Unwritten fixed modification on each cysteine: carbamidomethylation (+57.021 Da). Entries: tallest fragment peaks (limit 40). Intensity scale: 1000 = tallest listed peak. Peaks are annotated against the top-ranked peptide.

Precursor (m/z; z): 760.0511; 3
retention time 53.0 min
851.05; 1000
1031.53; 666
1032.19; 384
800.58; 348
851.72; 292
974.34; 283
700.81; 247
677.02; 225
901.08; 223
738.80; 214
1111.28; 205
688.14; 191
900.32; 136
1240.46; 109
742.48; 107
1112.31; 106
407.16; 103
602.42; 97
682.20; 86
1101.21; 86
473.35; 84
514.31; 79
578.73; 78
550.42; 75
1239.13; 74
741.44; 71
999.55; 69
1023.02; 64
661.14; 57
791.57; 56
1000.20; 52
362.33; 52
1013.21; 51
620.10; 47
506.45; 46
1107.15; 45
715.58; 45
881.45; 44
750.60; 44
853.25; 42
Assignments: 473.35 (y4) | 602.42 (y5) | 715.58 (y6) | 578.73 (y10 2+) | 700.81 (y12 2+) | 800.58 (y14 2+) | 851.05 (y15 2+) | 900.32 (y16 2+) | 974.34 (y17 2+) | 1031.53 (y18 2+) | 688.14 (y18 3+) | 791.57 (y14-H2O 2+)
Proposed sequence: SEDM(ox)VTSIEDVVNKLEGQLR
Certainty: very strong, 99%
Formula: C94H160N26O37S | Theoretical neutral mass: 2277.1158 Da | Error: +6.9 ppm | Explained intensity: 51% | Bonds covered: 10 of 19 | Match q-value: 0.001 | Precursor neutral mass: 2277.131 Da | Order not fixed by the main ion series: S1-E2, S7-I8, E9-D10, V11-K14, G17-R20

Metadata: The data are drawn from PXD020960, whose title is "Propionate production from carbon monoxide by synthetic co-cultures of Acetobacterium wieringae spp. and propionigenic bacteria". The study covers Acetobacterium wieringae and Anaerotignum neopropionicum DSM 3847. Recorded for this sample: strain: Acetobacterium wieringae strain JM + Anaerotignum neopropionicum DSM 3847; material: cell pellet; treatment: carbon monoxide with 20 mM acetate; medium: basal medium with 1 mM formate, 0.1 g/L yeast extract, 20 mM acetate, CO/N2/CO2 (50:30:20) headspace; time: day 15; extract: SDS lysate, in-gel trypsin digest; fraction: gel slice 1. Digestion of the proteins employed trypsin. MS instrument: LTQ Orbitrap | fragmentation: CID. Low-resolution MS/MS; allow 0.5 m/z on fragment masses.